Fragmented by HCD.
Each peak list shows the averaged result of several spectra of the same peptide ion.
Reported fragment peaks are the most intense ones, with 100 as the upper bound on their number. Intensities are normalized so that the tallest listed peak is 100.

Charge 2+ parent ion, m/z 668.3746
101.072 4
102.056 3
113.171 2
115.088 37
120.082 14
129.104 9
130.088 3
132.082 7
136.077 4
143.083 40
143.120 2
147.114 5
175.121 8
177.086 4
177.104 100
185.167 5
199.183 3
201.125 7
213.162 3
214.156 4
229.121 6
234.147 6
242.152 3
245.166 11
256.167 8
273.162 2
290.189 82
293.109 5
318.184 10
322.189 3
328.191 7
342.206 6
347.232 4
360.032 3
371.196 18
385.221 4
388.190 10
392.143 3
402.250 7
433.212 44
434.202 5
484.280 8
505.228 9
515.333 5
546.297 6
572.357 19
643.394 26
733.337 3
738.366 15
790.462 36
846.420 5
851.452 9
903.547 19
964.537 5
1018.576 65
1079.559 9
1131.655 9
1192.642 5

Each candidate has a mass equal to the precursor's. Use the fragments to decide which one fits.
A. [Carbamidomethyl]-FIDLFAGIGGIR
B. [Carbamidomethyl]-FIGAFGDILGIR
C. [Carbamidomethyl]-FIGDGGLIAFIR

[Carbamidomethyl]-FIDLFAGIGGIR, labeled A.

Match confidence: near certain, 99%
Identified fragments:
  120.082 Imm-F
  175.121 y1
  177.104 a1
  201.125 internal ID-CO
  229.121 internal ID
  242.152 internal AGI
  290.189 a2
  318.184 b2
  342.206 internal IDL
  385.221 y4-NH3
  402.250 y4
  433.212 b3
  515.333 y5
  546.297 b4
  572.357 y6
  643.394 y7
  790.462 y8
  903.547 y9
  1018.576 y10
  1131.655 y11